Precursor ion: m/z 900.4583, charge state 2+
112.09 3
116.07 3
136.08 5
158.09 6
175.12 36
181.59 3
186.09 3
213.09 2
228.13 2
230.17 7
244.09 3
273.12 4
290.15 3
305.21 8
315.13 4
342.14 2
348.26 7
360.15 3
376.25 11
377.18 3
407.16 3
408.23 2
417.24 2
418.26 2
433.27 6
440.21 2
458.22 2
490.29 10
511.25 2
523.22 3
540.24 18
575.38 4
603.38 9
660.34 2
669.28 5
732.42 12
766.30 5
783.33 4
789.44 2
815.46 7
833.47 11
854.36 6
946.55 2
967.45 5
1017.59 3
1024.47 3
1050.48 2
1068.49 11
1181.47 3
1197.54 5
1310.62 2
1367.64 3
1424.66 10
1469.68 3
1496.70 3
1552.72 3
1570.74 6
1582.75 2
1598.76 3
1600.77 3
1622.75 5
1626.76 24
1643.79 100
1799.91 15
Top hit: [TMTpro]-AGGIETIANEYSDR (prob. 99%)
Modifications: a TMTpro tag on the N-terminus
Elemental formula: C70[13C]7H123N19[15N]2O28
Monoisotopic mass: 1798.9022 Da
Mass error: -0.1 ppm
Share of listed intensity explained: 58%
Bonds covered: 13 of 13
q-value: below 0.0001
Source protein: Heat shock 70 kDa protein 4 (Hspa4, Q61316)
Position in protein: 20-33
Protein's organism: Mus musculus
Neutral mass: 1798.902 Da
Residues whose order the peaks leave open: none
Marked peaks:
112.09 → immonium R-NH3
136.08 → immonium Y
158.09 → y_1-NH3
175.12 → y_1
186.09 → int(AN)
228.13 → int(GGI)
244.09 → int(NE)
273.12 → y_2-NH3
290.15 → y_2
305.21 → tag ion
315.13 → int(ANE)
348.26 → a_1
360.15 → y_3-NH3
376.25 → b_1
377.18 → y_3
407.16 → int(NEY)
433.27 → b_2
490.29 → b_3
523.22 → y_4-NH3
540.24 → y_4
575.38 → a_4
603.38 → b_4
669.28 → y_5
732.42 → b_5
766.30 → y_6-NH3
783.33 → y_6
815.46 → b_6-H2O
833.47 → b_6
854.36 → y_7
946.55 → b_7
967.45 → y_8
1017.59 → b_8
1050.48 → y_9-H2O
1068.49 → y_9
1197.54 → y_10
1310.62 → y_11
1367.64 → y_12
1424.66 → y_13
1799.91 → precursor

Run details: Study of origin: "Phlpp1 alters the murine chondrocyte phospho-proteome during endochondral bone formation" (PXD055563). The sample was taken from Mus musculus. Recorded for this sample: material: chondrocytes; extract: total protein (unenriched); fraction: 05. The peptides come from proteins digested with trypsin. Measured on Orbitrap Fusion Lumos.